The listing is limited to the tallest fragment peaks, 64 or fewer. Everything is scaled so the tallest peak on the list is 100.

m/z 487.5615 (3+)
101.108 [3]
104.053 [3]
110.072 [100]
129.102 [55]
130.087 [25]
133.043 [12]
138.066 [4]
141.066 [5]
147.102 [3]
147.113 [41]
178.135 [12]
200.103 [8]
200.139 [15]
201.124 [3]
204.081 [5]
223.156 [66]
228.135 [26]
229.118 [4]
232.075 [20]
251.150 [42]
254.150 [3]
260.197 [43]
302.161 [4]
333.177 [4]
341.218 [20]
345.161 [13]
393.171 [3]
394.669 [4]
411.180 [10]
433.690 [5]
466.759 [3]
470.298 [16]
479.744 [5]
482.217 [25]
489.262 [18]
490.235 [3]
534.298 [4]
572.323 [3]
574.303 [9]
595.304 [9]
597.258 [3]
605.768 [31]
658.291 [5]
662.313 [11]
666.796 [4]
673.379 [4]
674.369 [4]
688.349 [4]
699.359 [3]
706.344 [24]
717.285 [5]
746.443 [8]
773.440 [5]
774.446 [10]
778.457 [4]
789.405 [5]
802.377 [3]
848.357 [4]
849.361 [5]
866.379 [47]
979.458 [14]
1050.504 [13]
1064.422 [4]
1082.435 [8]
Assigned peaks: y(1)+ +K 147.11; y(5)+ 534.30; y(7)+ +GD 706.34; y(8)+ +C[Carbamidomethyl] 866.38; y(8)++ 433.69; y(9)+ +I 979.46; y(9)++ 490.24; y(10)+ +A 1050.50; y(11)++ +C[Carbamidomethyl] 605.77; y(12)++ +I 662.31; b(2)+ +HI 251.15; b(3)+ +C[Carbamidomethyl] 411.18; b(4)+ +A 482.22; b(5)+ +I 595.30; y(1)-H2O+ 129.10; y(1)-NH3+ 130.09; y(7)-NH3++ 345.16; y(8)-NH3+ 849.36; y(11)-NH3++ 597.26; b(3)-H2O+ 393.17; a(2)+ 223.16; internal C[Carbamidomethyl]A-CO 204.08; internal C[Carbamidomethyl]A 232.08; imm(K) 101.11; imm(H) 110.07; imm(C(cam)) 133.04
Rank 1: HIC[Carbamidomethyl]AIC[Carbamidomethyl]GDRSSGK [confident, 99%]
Modifications: carbamidomethylation on C3 and carbamidomethylation on C6
Elemental formula: C57H97N21O20S2
Intensity explained: 67%
Cleavages seen: 8 of 12
Observed mass: 1459.663 Da
Order not fixed by the main ion series: G7-D8, R9-G12

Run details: The sample under study is from Homo sapiens. Conditions of this sample: strain: U2OS; treatment: hydroxyurea; time: 24 h; extract: His10-SUMO-2 conjugate purification (denaturing). Proteins were subjected to digestion with trypsin. Precursors were fragmented using HCD.